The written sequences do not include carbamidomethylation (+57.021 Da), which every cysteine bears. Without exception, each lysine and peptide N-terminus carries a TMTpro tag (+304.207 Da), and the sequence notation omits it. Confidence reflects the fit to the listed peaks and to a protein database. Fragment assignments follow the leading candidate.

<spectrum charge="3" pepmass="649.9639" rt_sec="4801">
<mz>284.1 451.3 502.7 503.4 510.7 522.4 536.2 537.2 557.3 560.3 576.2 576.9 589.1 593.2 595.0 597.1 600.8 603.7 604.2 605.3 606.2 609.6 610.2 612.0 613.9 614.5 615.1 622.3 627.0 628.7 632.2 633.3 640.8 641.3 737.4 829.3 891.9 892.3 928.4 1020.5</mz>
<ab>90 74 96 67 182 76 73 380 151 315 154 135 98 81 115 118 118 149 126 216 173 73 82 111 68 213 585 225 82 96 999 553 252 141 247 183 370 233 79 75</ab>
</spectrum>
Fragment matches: 829.3 -> y7 | 928.4 -> y8 +V | 622.3 -> b3 +DTT | 737.4 -> b4 +D | 1020.5 -> b7 +PGE | 510.7 -> b7²⁺ | 560.3 -> b8²⁺ +V | 603.7 -> b9²⁺ +S | 891.9 -> b14²⁺ | 610.2 -> y5-NH3 | 503.4 -> b2-H2O | 595.0 -> b9-H2O²⁺
Rank 1: DTTDPGEVSDDFQAF
Match probability: 0.90
Mods: only the fixed ones
Elemental formula: C78[13C]7H123N17[15N]2O33
Theoretical neutral mass: 1946.8706 Da
Mass error: -0.4 ppm
Backbone bonds with an ion: 6 of 14
From protein: 5-oxoprolinase (KY5_1131c, A0A291Q354)
Species: Streptomyces formicae
Order not fixed by the main ion series: D1-T3, P5-E7, D10-A14

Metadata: Species sampled: Streptomyces formicae. Recorded for this sample: material: whole-cell biomass; medium: SFM agar; time: 5 days growth. The peptides come from proteins digested with trypsin. MS/MS on Orbitrap Eclipse, fragmentation by CID. Fragment tolerance: 0.5 m/z.